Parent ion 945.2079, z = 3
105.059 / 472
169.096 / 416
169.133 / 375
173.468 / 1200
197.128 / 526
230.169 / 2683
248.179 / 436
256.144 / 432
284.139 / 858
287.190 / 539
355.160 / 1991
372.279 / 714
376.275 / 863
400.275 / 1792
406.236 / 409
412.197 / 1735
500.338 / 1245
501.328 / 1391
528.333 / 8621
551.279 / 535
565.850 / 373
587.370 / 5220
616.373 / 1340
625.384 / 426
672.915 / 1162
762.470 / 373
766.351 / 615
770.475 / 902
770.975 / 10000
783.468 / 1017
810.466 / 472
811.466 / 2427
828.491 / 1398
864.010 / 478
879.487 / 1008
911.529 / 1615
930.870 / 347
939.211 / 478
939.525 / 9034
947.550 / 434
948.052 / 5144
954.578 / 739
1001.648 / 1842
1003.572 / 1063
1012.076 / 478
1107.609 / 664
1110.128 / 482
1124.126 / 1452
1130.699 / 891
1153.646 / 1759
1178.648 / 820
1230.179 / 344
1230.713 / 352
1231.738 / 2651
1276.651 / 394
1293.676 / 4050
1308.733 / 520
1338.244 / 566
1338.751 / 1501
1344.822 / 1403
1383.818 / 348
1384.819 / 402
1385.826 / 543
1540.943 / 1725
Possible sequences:
1) (tmt)-GLQPWQPAADPVITEGK(tmt)PNK(tmt) | 99%
Mods: a TMT 6/10/11-plex tag on the N-terminus, a TMT 6/10/11-plex tag on K17 and a TMT 6/10/11-plex tag on K20
Error: -3.1 ppm
Explained intensity: 87%
Protein match: Uncharacterized protein (CTHT_0034160, G0S647)
Position in protein: 233-252
Precursor neutral mass: 2832.602 Da
Stretches of unproven order: P7-A8, P11-V12, G16-K17, P18-N19
Peak annotations:
376.28 y(1)
587.37 y(3)
1001.65 y(5)
501.33 y(5)^2+
1130.70 y(6)
565.85 y(6)^2+
1231.74 y(7)
616.37 y(7)^2+
1344.82 y(8)
672.92 y(8)^2+
1540.94 y(10)
770.98 y(10)^2+
828.49 y(11)^2+
864.01 y(12)^2+
948.05 y(14)^2+
1012.08 y(15)^2+
1153.65 y(17)^2+
287.19 b(1)
400.28 b(2)
528.33 b(3)
625.38 b(4)
811.47 b(5)
939.53 b(6)
1107.61 b(8)
1178.65 b(9)
1293.68 b(10)
1124.13 b(17)^2+
1003.57 y(15)-NH3^2+
1276.65 b(10)-NH3
372.28 a(2)
500.34 a(3)
783.47 a(5)
911.53 a(6)
939.21 precursor-H2O^3+
169.10 int(PA)
169.13 int(PV-CO)
197.13 int(PV)
256.14 int(PW-CO)
284.14 int(PW)
355.16 int(PAAD)
412.20 int(QPW)
551.28 int(PAADPV)
230.17 cleaved tag

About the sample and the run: The sample is from Thermochaetoides thermophila. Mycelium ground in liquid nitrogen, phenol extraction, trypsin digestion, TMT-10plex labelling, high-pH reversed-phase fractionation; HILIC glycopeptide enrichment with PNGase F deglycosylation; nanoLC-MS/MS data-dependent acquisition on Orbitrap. Conditions of this sample: strain: CGMCC 3.17990; material: mycelium; medium: CCM medium; time: 3 days growth; temperature: 30, 50 and 55 °C mixed in one TMT set; fraction: 11. enzyme=trypsin. Mass spectrometer Q Exactive Plus, fragmentation HCD.